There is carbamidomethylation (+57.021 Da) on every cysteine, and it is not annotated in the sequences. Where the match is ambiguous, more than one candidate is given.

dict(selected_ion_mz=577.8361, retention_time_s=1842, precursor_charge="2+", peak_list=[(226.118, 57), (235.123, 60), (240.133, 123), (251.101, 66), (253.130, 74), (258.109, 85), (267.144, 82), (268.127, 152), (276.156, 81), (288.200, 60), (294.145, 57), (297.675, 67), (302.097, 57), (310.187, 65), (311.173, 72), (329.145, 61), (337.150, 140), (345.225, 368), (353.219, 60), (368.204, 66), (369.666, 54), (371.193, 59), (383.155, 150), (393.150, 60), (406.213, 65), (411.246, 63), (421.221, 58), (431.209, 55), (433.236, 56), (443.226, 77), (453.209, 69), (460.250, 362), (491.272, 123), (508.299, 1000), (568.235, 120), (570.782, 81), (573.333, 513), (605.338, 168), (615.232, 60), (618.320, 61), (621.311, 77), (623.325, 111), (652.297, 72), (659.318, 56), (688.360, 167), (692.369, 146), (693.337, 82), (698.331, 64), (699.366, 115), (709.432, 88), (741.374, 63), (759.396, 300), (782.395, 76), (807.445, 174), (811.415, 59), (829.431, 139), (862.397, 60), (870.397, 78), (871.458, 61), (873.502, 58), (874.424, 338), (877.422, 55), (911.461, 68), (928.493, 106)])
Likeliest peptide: LLVHSPYIGR
How sure: 90%
Bond coverage: 5 of 9
Observed mass: 1153.658 Da
Marked peaks: {"345.23": "y3+", "406.21": "y7-H2O++", "605.34": "y5+", "692.37": "y6+", "811.42": "y7-H2O+", "829.43": "y7+", "911.46": "y8-NH3+", "928.49": "y8+"}

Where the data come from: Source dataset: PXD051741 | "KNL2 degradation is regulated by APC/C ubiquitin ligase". organism=Arabidopsis thaliana. Conditions of this sample: extract: IgG bead affinity purification, in-gel tryptic digest. The sample was digested using trypsin. The mass spectrometer used for acquisition was maXis.